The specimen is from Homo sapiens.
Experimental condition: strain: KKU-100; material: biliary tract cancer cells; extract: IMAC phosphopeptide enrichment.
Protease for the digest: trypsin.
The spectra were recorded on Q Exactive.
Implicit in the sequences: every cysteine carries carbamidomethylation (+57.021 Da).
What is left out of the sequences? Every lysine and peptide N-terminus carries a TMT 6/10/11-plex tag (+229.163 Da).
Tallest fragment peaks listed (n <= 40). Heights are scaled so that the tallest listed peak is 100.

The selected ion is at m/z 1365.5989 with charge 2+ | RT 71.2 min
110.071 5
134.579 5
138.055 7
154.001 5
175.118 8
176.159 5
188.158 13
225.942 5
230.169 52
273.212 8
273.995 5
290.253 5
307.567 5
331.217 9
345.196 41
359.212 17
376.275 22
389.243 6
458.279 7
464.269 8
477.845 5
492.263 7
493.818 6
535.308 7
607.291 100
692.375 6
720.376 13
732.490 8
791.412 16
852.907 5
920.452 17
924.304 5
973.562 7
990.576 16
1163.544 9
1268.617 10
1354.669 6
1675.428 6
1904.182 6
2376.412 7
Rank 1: DFDIAEQNES[Phospho]S[Phospho]DEESLRK 99%
Mods: phosphorylation on S10 and phosphorylation on S11
Monoisotopic mass: 2729.1876 Da
Intensity explained: 61%
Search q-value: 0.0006
Source protein: DnaJ homolog subfamily C member 1 (DNAJC1, Q96KC8)
Protein positions: 470-487
Peaks accounted for: 376.28 -> y1 | 732.49 -> y4 | 990.58 -> y6 | 345.20 -> b1 | 492.26 -> b2 | 607.29 -> b3 | 720.38 -> b4 | 791.41 -> b5 | 920.45 -> b6 | 464.27 -> a2 | 692.38 -> a4 | 230.17 -> tag ion